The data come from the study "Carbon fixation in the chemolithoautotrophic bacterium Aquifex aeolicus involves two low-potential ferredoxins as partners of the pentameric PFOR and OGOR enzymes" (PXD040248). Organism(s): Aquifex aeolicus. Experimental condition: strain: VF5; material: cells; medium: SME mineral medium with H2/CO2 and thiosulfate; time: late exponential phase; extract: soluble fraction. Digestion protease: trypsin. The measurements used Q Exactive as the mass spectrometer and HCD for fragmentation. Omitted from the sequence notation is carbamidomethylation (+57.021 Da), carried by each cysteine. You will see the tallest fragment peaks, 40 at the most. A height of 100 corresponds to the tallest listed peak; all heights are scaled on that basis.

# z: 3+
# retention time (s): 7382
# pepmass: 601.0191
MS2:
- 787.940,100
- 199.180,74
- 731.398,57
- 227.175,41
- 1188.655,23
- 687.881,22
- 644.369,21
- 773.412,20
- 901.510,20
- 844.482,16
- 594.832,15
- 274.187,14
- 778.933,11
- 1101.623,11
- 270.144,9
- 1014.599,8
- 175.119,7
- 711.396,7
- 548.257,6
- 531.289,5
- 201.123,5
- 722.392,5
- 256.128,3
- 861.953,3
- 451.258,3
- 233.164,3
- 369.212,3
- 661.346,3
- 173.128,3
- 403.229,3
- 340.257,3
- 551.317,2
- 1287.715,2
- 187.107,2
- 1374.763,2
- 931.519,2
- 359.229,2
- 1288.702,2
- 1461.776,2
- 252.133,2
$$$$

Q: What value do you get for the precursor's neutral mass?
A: First m/z − 1.00728, then × 3: 1800.035 Da.

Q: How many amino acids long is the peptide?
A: It contains 16 residues.

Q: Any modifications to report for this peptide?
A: Modifications to report: none.

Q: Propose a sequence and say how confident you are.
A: LLLSSVSSLKELQEVR (very strong)

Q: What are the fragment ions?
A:
m/z 173.13: LS-CO internal
m/z 175.12: y1
m/z 187.11: SV internal
m/z 199.18: a2
m/z 201.12: LS internal
m/z 227.18: b2
m/z 274.19: y2
m/z 340.26: b3
m/z 403.23: y3
m/z 451.26: y7^2
m/z 531.29: y4
m/z 551.32: y9^2
m/z 594.83: y10^2
m/z 644.37: y5
m/z 687.88: y12^2
m/z 722.39: y13-H2O^2
m/z 731.40: y13^2
m/z 773.41: y6
m/z 778.93: y14-H2O^2
m/z 787.94: y14^2
m/z 844.48: y15^2
m/z 901.51: y7
m/z 1014.60: y8
m/z 1101.62: y9
m/z 1188.66: y10
m/z 1287.72: y11
m/z 1374.76: y12
m/z 1461.78: y13

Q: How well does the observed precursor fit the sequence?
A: The calculated m/z comes out at 601.0192, for an error of -0.1 ppm.